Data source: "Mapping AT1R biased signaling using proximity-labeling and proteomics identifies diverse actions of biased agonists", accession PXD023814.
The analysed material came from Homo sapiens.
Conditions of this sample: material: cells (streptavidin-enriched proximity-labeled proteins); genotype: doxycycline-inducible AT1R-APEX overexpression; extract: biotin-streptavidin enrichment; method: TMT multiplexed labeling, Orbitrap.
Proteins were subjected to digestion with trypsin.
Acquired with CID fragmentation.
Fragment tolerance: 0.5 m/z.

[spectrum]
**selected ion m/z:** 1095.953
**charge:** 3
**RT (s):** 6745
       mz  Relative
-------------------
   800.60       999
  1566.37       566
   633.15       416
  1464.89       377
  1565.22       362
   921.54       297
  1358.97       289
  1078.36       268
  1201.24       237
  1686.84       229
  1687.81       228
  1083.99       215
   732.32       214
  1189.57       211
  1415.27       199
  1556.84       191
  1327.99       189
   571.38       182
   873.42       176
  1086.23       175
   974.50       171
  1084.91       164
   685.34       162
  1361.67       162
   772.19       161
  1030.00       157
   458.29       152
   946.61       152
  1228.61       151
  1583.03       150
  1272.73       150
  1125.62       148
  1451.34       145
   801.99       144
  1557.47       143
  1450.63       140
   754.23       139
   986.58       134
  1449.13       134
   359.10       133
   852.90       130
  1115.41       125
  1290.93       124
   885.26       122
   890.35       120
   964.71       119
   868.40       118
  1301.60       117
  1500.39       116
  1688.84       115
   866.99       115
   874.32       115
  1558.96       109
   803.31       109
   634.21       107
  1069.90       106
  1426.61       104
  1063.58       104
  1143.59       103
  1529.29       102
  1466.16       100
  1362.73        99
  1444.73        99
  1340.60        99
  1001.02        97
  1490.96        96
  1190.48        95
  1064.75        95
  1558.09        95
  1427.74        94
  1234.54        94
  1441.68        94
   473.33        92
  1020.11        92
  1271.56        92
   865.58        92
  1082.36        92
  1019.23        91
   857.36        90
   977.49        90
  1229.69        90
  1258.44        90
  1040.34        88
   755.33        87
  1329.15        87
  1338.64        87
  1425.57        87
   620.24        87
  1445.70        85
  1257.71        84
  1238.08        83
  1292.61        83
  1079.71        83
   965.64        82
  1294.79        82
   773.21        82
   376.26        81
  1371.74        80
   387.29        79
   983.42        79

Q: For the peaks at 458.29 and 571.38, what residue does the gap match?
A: Peak-to-peak difference 113.09; matches leucine or isoleucine (L/I), residue mass 113.08.

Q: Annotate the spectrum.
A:
ion	m/z
y13++	800.60
y15++	921.54
y20++	1201.24
b13	1686.84
b13 isotope	1687.81
y24++	1415.27
b25++	1556.84
b3	571.38
y7	873.42
y18++	1086.23
b4	685.34
y17++	1030.00
b2	458.29
b9	1228.61
y10-NH3	1272.73
y9-NH3	1125.62
b1	359.10
b6-NH3	868.40
y7 isotope	874.32
b11	1444.73
b9 isotope	1229.69
b11 isotope	1445.70
y21++	1257.71
y11-NH3	1371.74
y3	387.29

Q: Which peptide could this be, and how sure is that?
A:
1. [TMT6plex]-EVLNSITELSEIEPNVFLRPFLEVIR (prob. 0.99)

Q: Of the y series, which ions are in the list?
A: y3, y7, y13, y15, y17, y18, y20, y21 and y24.

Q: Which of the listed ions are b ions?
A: b1, b2, b3, b4, b9, b11, b13 and b25.